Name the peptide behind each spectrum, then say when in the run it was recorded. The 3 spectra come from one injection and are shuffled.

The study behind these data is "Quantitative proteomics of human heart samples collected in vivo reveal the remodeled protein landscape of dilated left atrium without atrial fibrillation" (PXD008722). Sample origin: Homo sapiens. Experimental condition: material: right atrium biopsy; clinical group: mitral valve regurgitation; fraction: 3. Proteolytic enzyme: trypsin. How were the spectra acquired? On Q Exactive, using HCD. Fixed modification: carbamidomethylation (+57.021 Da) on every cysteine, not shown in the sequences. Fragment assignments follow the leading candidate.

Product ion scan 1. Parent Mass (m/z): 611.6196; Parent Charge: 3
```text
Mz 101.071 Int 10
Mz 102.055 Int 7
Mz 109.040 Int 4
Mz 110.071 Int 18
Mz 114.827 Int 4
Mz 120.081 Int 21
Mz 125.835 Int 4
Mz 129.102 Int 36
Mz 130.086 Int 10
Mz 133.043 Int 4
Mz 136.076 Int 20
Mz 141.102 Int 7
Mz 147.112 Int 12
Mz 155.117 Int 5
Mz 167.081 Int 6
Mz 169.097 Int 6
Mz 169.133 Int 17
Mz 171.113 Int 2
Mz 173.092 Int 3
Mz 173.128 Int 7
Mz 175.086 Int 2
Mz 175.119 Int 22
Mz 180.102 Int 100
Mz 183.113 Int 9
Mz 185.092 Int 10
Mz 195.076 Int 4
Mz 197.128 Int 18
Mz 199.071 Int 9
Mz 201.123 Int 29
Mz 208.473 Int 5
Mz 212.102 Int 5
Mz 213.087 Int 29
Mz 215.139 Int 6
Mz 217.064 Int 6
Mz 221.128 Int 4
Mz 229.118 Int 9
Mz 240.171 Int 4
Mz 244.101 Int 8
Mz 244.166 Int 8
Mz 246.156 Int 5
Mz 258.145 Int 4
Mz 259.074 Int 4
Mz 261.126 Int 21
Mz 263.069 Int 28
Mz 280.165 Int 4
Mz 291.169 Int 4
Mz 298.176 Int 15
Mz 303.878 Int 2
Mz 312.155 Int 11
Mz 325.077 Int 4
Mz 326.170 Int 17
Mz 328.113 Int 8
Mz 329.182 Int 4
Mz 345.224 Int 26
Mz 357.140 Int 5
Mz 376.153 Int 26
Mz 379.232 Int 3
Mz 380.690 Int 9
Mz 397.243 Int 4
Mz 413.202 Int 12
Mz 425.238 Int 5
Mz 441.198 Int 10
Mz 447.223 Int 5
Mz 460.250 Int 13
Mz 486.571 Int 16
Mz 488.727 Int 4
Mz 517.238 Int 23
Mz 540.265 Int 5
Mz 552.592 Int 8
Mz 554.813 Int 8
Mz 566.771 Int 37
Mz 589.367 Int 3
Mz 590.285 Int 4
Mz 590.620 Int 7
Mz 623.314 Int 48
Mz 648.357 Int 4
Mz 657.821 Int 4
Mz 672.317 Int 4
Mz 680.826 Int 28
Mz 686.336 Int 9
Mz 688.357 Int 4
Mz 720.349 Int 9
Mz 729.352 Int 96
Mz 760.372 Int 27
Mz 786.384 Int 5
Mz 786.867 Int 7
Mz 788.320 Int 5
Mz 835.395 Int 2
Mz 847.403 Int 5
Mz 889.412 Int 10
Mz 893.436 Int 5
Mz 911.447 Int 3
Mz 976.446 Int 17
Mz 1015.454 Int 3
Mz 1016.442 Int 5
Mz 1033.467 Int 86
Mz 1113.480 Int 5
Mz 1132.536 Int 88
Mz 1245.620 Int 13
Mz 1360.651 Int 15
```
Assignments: 102.055: E immonium | 110.071: H immonium | 136.076: Y immonium | 171.113: internal VA | 175.119: y(1) | 185.092: internal DP-CO | 197.128: b(2)-CH4SO | 201.123: internal N[Deamidated]I-CO | 213.087: internal DP | 229.118: internal N[Deamidated]I | 246.156: y(2) | 261.126: b(2) | 263.069: internal M[Oxidation]D | 312.155: b(3)-CH4SO | 326.170: internal PN[Deamidated]I | 328.113: internal DPN[Deamidated] | 345.224: y(3) | 376.153: b(3) | 380.690: y(6)^2 | 425.238: internal PN[Deamidated]IV | 441.198: internal DPN[Deamidated]I | 460.250: y(4) | 486.571: y(13)^3 | 488.727: y(8)^2 | 517.238: y(9)^2 | 566.771: y(10)^2 | 590.285: parent-CH4SO^3 | 590.620: parent-CH4SO^3 M+1 | 623.314: y(5) | 672.317: y(12)-NH3^2 | 680.826: y(12)^2 | 720.349: y(13)-H2O^2 | 729.352: y(13)^2 | 760.372: y(6) | 786.867: y(14)^2 | 889.412: y(7) | 976.446: y(8) | 1015.454: y(9)-H2O | 1016.442: y(9)-NH3 | 1033.467: y(9) | 1132.536: y(10) | 1245.620: y(11) | 1360.651: y(12)
Potential peptides:
  IM[Oxidation]DPN[Deamidated]IVGSEHYDVAR | almost certain
Elution time: 34.7 minutes

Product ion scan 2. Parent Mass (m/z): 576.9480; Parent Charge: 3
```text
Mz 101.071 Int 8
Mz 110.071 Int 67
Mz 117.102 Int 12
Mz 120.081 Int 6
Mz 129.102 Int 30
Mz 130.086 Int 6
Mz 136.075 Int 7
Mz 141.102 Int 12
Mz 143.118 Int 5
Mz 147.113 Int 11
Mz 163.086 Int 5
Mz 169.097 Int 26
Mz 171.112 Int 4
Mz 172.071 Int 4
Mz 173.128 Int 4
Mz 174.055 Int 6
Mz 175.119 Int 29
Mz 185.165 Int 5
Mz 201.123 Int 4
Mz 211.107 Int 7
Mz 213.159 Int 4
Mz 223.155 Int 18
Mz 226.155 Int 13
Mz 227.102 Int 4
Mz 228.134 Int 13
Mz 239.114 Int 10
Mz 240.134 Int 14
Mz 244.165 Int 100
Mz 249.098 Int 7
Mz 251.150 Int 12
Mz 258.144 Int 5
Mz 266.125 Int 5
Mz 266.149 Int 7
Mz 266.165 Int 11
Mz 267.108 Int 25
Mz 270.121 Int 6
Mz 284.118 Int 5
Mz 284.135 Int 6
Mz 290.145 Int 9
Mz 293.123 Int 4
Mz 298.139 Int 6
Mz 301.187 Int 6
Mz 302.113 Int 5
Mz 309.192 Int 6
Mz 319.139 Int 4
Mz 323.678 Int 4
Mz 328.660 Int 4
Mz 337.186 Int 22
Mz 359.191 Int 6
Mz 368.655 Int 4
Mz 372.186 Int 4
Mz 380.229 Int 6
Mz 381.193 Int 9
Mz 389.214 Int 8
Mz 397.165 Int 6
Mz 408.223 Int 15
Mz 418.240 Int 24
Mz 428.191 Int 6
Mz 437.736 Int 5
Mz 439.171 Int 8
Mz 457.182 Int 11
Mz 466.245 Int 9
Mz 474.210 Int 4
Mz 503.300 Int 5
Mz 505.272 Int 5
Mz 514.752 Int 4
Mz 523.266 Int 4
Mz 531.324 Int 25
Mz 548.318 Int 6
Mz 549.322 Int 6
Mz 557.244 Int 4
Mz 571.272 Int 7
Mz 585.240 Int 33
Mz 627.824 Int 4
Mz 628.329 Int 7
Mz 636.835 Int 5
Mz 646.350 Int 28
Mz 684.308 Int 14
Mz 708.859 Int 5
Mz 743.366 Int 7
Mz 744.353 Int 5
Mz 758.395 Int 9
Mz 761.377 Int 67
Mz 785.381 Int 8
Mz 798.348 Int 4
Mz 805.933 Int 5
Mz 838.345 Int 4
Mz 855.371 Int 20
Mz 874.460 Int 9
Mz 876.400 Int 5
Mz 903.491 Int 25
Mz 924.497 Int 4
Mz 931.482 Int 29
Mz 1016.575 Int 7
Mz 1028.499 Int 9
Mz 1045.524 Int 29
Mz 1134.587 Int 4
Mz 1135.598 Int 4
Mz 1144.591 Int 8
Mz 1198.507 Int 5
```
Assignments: 101.071: Q immonium | 110.071: H immonium | 143.118: internal GL-CO | 171.112: internal GL | 172.071: internal NG | 175.119: y(1) | 228.134: internal QV | 239.114: a(2) | 249.098: b(2)-H2O | 266.165: y(4)^2 | 267.108: b(2) | 284.118: b(4)-H2O^2 | 290.145: y(2) | 293.123: b(4)^2 | 319.139: internal W[Trp->Kynurenin]Q | 323.678: y(5)^2 | 372.186: y(6)-H2O^2 | 381.193: y(6)^2 | 418.240: y(3) | 428.191: b(7)^2 | 437.736: y(7)^2 | 439.171: b(3)-H2O | 457.182: b(3) | 466.245: y(8)^2 | 514.752: y(9)-NH3^2 | 523.266: y(9)^2 | 531.324: y(4) | 557.244: a(4) | 571.272: parent-NH3^3 | 585.240: b(4) | 627.824: y(11)-H2O^2 | 636.835: y(11)^2 | 646.350: y(5) | 684.308: b(5) | 743.366: y(6)-H2O | 744.353: y(6)-NH3 | 761.377: y(6) | 798.348: b(6) | 838.345: b(7)-NH3 | 855.371: b(7) | 874.460: y(7) | 931.482: y(8) | 1028.499: y(9)-NH3 | 1045.524: y(9) | 1144.591: y(10) | 1198.507: b(10)
Potential peptides:
  HEW[Trp->Kynurenin]QVNGLDDIKDR | highly likely
Elution time: 30.1 minutes

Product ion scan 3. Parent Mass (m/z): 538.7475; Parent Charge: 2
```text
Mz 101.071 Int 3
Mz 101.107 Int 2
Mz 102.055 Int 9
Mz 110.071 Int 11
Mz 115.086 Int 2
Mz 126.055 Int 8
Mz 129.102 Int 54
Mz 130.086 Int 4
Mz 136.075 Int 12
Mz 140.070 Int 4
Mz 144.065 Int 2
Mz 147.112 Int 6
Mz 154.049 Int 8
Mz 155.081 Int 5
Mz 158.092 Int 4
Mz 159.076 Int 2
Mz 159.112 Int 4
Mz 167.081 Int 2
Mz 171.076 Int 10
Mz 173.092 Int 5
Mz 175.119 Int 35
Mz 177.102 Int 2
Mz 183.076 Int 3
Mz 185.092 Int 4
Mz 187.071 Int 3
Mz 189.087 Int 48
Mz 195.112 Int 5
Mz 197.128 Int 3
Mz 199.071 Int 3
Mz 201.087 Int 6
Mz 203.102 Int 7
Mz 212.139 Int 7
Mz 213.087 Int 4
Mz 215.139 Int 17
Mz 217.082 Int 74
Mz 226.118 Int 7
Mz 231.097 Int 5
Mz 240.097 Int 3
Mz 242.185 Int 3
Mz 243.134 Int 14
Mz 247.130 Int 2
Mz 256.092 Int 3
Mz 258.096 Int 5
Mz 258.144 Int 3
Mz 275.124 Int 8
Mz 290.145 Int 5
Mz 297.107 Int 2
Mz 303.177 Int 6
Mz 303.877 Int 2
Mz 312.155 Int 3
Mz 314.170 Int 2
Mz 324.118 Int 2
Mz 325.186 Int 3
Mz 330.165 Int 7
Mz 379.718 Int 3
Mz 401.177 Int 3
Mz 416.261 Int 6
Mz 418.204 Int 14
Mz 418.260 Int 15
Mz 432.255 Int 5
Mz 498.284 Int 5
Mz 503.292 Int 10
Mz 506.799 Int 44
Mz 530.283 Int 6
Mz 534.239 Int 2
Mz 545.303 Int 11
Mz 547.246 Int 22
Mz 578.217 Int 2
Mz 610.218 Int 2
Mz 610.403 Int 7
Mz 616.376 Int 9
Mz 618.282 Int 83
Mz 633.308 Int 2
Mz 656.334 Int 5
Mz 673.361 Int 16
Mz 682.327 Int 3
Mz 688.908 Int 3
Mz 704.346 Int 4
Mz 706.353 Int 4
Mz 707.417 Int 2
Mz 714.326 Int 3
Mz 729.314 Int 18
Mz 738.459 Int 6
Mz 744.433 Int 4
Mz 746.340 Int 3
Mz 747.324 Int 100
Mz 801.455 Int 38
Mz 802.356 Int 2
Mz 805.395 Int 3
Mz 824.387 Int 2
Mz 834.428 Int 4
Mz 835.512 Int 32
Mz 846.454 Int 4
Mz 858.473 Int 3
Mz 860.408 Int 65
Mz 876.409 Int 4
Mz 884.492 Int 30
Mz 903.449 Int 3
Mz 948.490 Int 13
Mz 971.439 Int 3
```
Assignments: 101.071: Q immonium | 102.055: E immonium | 158.092: y(1)-NH3 | 173.092: internal Q[Deamidated]A-CO | 175.119: y(1) | 189.087: a(2) | 199.071: b(2)-H2O | 201.087: internal Q[Deamidated]A | 215.139: internal EI-CO | 217.082: b(2) | 243.134: internal EI | 290.145: y(2) | 312.155: b(3)-H2O | 314.170: internal IQ[Deamidated]A | 330.165: b(3) | 401.177: y(3)-NH3 | 418.204: y(3) | 547.246: y(4) | 618.282: y(5) | 729.314: y(6)-H2O | 747.324: y(6) | 860.408: y(7) | 971.439: y(8)-H2O
Potential peptides:
  SEIQ[Deamidated]AEQDR | almost certain
Elution time: 10.8 minutes